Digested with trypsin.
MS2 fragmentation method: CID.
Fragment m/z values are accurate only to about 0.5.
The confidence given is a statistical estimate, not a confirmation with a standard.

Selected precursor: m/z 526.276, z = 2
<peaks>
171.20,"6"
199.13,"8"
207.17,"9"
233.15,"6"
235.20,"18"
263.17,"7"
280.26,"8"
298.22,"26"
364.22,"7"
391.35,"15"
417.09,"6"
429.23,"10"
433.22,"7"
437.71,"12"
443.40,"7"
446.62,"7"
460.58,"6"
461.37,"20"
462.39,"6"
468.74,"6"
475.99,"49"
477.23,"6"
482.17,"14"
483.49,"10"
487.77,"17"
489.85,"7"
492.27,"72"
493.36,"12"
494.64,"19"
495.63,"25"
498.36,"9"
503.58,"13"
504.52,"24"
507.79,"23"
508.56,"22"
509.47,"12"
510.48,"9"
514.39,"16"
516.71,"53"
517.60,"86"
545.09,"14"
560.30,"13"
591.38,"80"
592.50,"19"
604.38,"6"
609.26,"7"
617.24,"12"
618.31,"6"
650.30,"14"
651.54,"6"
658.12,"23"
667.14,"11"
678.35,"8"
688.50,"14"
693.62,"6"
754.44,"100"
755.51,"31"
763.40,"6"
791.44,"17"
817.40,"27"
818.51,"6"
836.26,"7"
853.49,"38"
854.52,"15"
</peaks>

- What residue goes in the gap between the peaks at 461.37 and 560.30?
  Difference 98.93, in line with valine (V) (residue mass 99.07).

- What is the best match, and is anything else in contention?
  TPVYVTSER, 0.99

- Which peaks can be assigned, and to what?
  754.44 [y6] | 517.60 [prec-H2O++] | 591.38 [y5] | 492.27 [y4] | 475.99 [y8++] | 853.49 [y7] | 755.51 [y6 isotope] | 298.22 [b3] | 461.37 [b4] | 592.50 [y5 isotope] | 391.35 [y3] | 854.52 [y7 isotope] | 560.30 [b5] | 493.36 [y4 isotope] | 199.13 [b2] | 280.26 [b3-H2O] | 443.40 [b4-H2O] | 171.20 [a2] | 462.39 [b4 isotope]

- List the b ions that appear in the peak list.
  b2, b3, b4 and b5.